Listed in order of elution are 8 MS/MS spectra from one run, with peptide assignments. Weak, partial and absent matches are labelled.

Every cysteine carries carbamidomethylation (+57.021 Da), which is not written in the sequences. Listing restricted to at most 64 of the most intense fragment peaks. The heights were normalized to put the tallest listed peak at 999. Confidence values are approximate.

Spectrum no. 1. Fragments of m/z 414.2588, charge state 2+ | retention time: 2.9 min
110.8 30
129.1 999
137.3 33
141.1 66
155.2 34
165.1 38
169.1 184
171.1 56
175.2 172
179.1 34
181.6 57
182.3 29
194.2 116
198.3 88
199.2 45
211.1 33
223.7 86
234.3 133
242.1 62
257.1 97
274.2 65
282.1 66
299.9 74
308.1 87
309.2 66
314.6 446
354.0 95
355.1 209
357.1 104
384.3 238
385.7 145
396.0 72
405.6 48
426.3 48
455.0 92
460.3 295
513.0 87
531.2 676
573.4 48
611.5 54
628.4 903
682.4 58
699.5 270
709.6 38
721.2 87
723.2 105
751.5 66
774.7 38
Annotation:
175.2 → y1
182.3 → b2-H2O
257.1 → y2-NH3 or y5-H2O^2+
274.2 → y2
314.6 → y6^2+
355.1 → y3-H2O
460.3 → y4
531.2 → y5
611.5 → y6-NH3
628.4 → y6
682.4 → y7-NH3
699.5 → y7
Assignment: KAPASVVR, 0.99
Formula: C36H66N12O10; Precursor mass error: +0.7 ppm; Backbone bonds with an ion: 6 of 7

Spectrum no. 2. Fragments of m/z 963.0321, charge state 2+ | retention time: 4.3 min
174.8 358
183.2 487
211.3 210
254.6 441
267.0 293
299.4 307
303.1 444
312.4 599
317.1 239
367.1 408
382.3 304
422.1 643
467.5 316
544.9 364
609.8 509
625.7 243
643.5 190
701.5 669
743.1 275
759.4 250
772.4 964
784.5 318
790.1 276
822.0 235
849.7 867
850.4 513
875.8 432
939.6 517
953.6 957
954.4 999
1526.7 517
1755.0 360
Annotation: -
Assignment: unknown

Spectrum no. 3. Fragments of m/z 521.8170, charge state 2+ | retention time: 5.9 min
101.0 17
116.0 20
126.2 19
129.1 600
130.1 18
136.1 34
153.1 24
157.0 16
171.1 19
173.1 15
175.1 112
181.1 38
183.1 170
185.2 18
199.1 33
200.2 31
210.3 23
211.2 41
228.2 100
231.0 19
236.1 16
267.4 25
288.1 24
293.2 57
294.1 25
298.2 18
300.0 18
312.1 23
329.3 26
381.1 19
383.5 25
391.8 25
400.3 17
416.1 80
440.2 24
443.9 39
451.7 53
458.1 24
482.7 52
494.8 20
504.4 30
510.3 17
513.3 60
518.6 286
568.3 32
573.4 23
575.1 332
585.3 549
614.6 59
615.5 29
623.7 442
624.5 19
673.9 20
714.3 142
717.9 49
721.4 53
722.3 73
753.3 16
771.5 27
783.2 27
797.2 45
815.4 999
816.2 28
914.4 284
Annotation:
175.1 → y1
210.3 → b2-H2O
211.2 → b2-NH3
228.2 → b2
288.1 → y2
293.2 → y5^2+
312.1 → b3-NH3
329.3 → b3
440.2 → b4-H2O
568.3 → y5-NH3
585.3 → y5
714.3 → y6
815.4 → y7
914.4 → y8
Assignment: KVTEPSILR, 0.95
Formula: C46H83N13O14; Precursor mass error: +1.2 ppm; Backbone bonds with an ion: 6 of 8

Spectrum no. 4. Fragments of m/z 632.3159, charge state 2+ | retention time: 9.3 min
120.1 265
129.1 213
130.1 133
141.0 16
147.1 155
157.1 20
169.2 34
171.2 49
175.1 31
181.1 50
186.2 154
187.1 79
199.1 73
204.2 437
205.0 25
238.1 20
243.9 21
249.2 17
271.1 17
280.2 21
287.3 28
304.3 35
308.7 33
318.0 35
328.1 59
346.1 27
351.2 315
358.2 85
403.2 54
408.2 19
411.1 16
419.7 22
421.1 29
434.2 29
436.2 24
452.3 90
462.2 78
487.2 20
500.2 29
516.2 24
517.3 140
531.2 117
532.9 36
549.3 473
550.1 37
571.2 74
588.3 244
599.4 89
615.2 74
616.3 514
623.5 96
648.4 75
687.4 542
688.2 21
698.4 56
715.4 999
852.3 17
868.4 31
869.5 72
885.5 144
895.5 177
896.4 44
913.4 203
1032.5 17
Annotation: -
Assignment: none found

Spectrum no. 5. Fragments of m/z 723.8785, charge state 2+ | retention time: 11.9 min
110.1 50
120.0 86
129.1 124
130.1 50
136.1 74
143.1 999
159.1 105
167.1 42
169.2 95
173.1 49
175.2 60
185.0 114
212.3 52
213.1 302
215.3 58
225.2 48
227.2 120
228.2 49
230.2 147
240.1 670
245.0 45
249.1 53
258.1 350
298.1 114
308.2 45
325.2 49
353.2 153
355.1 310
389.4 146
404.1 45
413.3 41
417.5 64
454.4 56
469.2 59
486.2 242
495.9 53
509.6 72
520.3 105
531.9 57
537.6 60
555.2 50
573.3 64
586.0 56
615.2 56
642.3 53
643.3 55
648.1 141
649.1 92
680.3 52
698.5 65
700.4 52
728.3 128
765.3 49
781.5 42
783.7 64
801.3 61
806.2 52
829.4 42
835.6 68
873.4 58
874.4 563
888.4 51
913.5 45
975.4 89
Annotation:
129.1 → y1-H2O
143.1 → a2
230.2 → a3
240.1 → b3-H2O
258.1 → b3
353.2 → b4-H2O
389.4 → y6^2+ or y3
520.3 → y4
555.2 → b6-H2O
573.3 → b6
642.3 → a7
648.1 → y5
874.4 → y7
975.4 → y8
Assignment: GLSITTPEQMIEK, 0.90
Formula: C62H107N15O22S; Precursor mass error: -0.8 ppm; Backbone bonds with an ion: 5 of 12

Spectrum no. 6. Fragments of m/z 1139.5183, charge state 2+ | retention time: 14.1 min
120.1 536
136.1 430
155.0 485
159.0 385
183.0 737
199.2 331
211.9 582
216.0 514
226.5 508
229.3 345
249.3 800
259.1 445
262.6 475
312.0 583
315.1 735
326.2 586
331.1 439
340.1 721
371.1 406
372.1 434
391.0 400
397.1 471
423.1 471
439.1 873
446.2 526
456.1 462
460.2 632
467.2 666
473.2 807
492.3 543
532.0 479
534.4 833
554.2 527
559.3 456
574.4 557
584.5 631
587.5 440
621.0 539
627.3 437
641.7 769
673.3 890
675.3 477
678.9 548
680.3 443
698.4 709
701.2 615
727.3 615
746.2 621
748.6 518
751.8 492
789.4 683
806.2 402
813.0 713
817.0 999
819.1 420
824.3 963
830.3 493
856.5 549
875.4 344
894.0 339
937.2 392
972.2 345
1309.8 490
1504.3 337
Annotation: -
Assignment: unidentified

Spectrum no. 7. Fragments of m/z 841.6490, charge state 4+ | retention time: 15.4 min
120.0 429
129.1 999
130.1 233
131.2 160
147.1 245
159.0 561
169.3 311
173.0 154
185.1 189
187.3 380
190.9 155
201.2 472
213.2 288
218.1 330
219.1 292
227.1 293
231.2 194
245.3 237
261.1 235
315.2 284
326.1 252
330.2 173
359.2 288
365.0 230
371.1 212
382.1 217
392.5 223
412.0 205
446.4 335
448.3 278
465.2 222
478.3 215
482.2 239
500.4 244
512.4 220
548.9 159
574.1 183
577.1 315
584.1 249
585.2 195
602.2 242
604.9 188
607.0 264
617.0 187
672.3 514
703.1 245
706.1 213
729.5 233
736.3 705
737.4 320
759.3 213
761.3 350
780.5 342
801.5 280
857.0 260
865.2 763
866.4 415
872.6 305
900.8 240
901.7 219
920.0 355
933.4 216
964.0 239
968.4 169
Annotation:
120.0 → imm(F)
129.1 → y1-H2O
147.1 → y1
159.0 → imm(W)
218.1 → y2
365.0 → y3
382.1 → b6^2+
448.3 → b4
478.3 → y4
482.2 → b8^2+
736.3 → y6
737.4 → y6 13C
865.2 → y7
920.0 → b23^3+
Assignment: AFKTEWEALELTDHQWALDDVEEELM(ox)AK, 0.99
Formula: C150H223N35O51S; Precursor mass error: +0.5 ppm; Backbone bonds with an ion: 10 of 27

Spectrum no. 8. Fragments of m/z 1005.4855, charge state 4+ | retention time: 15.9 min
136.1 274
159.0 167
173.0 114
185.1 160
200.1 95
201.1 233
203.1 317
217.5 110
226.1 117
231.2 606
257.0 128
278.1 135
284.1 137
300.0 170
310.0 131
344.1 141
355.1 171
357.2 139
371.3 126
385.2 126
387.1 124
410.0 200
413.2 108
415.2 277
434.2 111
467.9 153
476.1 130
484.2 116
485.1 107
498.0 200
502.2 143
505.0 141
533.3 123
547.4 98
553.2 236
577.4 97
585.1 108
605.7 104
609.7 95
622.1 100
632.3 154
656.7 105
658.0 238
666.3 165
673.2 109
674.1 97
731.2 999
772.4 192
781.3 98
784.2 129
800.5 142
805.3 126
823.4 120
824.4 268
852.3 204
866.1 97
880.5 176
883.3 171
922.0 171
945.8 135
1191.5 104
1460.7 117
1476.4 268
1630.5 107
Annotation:
136.1 → imm(Y)
203.1 → a2
231.2 → b2
344.1 → b3
415.2 → b4
484.2 → b5-H2O
502.2 → b5
673.2 → y6
731.2 → y12^2+
880.5 → y15^2+
1460.7 → y12
Assignment: MVIASCDYNCSNEVLSITAMLSVPQCFVRPTEAKK, 0.90
Formula: C171H280N46O55S5; Precursor mass error: -0.0 ppm; Backbone bonds with an ion: 7 of 34

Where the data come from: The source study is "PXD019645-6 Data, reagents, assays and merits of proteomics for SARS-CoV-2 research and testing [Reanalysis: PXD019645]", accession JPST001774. The data also support Vero E6 genome annotation and spectral libraries for DIA and PRM assays of viral proteins. Proteins were cut into peptides with trypsin. The mass spectrometer used for acquisition was Orbitrap Fusion Lumos. Expect fragment mass errors of up to 0.5 m/z.